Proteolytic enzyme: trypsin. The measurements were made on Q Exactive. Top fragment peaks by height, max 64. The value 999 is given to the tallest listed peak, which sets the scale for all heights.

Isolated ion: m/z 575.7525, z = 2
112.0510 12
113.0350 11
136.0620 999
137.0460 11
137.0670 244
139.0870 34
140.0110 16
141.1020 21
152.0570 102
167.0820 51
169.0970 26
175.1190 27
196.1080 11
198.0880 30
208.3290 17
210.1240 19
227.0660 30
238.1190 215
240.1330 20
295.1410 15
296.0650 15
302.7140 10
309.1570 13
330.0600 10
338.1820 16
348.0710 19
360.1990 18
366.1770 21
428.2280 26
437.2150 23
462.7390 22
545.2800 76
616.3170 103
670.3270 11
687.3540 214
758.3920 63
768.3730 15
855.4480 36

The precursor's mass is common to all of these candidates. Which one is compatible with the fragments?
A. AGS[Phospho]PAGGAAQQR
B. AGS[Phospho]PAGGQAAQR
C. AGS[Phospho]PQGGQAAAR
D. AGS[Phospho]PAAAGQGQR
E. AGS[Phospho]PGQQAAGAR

Answer: D
The b and y ions that match come to 6 for A, 6 for B, 5 for C, 9 for D and 5 for E.

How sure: 0.99
Interpreted peaks: 175.1190: y1, 198.0880: b3-H3PO4, 240.1330: internal-PAA, 295.1410: b4-H3PO4, 296.0650: b3, 360.1990: y3, 366.1770: b5-H3PO4, 428.2280: y9++, 437.2150: b6-H3PO4, 462.7390: y10-H3PO4++, 545.2800: y5, 616.3170: y6, 670.3270: y7-NH3, 687.3540: y7, 758.3920: y8, 855.4480: y9